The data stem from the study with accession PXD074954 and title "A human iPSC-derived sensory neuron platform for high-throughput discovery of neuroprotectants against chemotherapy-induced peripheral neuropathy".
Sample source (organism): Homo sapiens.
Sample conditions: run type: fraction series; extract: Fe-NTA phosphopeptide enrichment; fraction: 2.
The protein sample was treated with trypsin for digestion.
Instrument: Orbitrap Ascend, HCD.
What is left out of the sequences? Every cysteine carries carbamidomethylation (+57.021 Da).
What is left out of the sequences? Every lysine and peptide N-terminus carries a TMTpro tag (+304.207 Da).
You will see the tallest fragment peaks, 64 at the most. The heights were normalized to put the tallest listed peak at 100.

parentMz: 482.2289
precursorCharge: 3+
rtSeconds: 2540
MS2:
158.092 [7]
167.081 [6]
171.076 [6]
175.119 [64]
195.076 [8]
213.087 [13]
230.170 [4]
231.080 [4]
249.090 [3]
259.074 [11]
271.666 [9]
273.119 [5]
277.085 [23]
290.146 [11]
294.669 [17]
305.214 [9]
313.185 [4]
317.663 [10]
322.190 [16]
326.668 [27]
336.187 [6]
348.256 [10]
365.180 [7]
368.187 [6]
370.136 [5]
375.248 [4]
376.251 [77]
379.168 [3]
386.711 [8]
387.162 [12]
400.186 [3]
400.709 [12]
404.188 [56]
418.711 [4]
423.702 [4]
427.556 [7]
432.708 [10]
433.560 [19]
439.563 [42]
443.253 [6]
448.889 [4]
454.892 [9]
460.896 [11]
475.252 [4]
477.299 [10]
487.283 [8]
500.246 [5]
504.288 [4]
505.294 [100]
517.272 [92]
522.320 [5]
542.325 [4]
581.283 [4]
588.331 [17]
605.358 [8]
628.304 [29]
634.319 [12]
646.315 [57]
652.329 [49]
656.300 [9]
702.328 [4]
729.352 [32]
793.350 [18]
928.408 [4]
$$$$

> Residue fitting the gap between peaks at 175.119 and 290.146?
A gap of 115.027 fits aspartate (D), residue mass 115.027.

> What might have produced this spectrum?
* AEM(ox)M(ox)ELNDR 99%

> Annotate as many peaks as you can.
m/z 158.092: y1-NH3
m/z 175.119: y1
m/z 249.090: EM(ox)-CO internal
m/z 259.074: EM(ox)-H2O internal
m/z 273.119: y2-NH3
m/z 277.085: EM(ox) internal
m/z 290.146: y2
m/z 305.214: intact tag
m/z 348.256: a1
m/z 376.251: b1
m/z 387.162: y3-NH3
m/z 404.188: y3
m/z 460.896: prec-CH4SO^3
m/z 477.299: a2
m/z 487.283: b2-H2O
m/z 500.246: y4-NH3
m/z 505.294: b2
m/z 517.272: y4
m/z 588.331: b3-CH4SO
m/z 628.304: y5-H2O
m/z 634.319: b3-H2O
m/z 646.315: y5
m/z 652.329: b3
m/z 729.352: y6-CH4SO
m/z 793.350: y6
m/z 928.408: b5

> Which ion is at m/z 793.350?
The ion observed at m/z 793.350 is y6. It represents the last 6 residues (MELNDR), charge 1+.

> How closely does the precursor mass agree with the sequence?
The theoretical value, m/z 482.2292, yields a relative error of -0.7 ppm.

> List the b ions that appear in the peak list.
b1, b2, b3 and b5.

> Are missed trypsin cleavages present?
None were missed.